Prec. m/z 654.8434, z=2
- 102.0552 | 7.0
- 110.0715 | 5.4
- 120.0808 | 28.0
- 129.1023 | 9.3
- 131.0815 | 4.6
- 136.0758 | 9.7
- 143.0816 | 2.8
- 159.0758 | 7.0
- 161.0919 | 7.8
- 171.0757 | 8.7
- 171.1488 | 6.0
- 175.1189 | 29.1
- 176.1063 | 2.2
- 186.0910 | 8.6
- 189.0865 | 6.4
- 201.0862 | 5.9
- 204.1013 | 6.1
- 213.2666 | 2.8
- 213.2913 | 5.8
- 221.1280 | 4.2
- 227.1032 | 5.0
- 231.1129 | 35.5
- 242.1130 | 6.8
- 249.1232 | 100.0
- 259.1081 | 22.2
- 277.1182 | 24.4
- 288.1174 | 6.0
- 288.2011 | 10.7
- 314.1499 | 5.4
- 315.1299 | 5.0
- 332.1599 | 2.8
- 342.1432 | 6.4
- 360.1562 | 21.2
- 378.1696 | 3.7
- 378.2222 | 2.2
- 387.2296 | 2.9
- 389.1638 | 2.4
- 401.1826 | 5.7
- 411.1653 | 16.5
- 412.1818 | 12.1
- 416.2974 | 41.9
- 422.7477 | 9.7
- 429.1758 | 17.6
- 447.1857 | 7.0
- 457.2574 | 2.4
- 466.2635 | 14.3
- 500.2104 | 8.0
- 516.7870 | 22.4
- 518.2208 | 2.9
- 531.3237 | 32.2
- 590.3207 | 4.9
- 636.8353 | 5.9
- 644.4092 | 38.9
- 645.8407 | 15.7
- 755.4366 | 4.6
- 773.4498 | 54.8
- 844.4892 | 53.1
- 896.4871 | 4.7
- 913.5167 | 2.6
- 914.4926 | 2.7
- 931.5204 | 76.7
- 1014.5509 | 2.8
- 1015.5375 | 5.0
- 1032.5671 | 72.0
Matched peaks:
175.12,y1 +R
288.20,y2 +L
416.30,y3 +K
531.32,y4 +D
644.41,y5 +I
773.45,y6 +E
387.23,y6++
844.49,y7 +A
422.75,y7++
931.52,y8 +S
466.26,y8++
1032.57,y9 +T
516.79,y9++
590.32,y10++ +F
277.12,b2 +EF
378.17,b3 +T
755.44,y6-H2O
378.22,y6-H2O++
913.52,y8-H2O
914.49,y8-NH3
457.26,y8-H2O++
1014.55,y9-H2O
1015.54,y9-NH3
259.11,b2-H2O
360.16,b3-H2O
447.19,b4-H2O
518.22,b5-H2O
102.06,a1
249.12,a2
645.84,precursor-H2O++
131.08,int. SA-CO
159.08,int. SA
161.09,int. TS-CO
171.08,int. TS-H2O
189.09,int. TS
201.09,int. AE
288.12,int. SAE
389.16,int. TSAE
120.08,imm(F)
Candidates, best first:
1) EFTSAEIDKLR: almost certain, 99%
Formula: C57H93N15O20
Intensity explained: 79%
Cleavages seen: 10 of 10
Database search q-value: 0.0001
Observed mass: 1307.672 Da
Order taken from the database: none

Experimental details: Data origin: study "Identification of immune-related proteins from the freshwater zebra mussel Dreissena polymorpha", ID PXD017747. The sample comes from Dreissena polymorpha. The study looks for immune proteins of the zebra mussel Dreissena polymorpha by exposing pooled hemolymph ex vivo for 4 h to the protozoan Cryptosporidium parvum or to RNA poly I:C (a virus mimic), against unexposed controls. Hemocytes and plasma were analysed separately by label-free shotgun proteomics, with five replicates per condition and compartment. Enzymatic digestion was performed using trypsin. Spectrometer: Q Exactive HF.